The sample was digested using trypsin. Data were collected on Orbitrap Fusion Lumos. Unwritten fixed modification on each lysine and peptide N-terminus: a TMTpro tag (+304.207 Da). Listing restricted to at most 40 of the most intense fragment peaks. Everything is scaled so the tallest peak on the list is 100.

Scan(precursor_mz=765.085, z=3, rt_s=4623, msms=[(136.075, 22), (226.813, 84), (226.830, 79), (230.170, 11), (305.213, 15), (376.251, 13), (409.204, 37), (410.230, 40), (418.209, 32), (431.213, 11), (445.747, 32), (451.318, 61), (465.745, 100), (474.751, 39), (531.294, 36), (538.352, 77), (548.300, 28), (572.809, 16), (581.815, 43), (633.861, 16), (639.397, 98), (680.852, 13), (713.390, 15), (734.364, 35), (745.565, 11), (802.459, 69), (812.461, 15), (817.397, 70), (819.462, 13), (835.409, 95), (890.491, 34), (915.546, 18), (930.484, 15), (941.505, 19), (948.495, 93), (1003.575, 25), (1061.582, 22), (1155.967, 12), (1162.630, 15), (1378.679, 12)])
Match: AGN[+0.9840]GETILTSELYTSK
Estimated probability: 0.99
Modifications: deamidation on N3; Bond coverage: 12 of 15; Precursor neutral mass: 2292.233 Da; Residues whose order the peaks leave open: G2-N3, G4-E5, S10-E11
What each peak is:
136.075,imm(Y)
305.213,whole tag
376.251,b(1)
431.213,int. LTSE
451.318,y(1)
538.352,y(2)
548.300,b(3)
639.397,y(3)
734.364,b(5)
802.459,y(4)
817.397,b(6)-H2O
835.409,b(6)
915.546,y(5)
930.484,b(7)-H2O
948.495,b(7)
1061.582,b(8)
1162.630,b(9)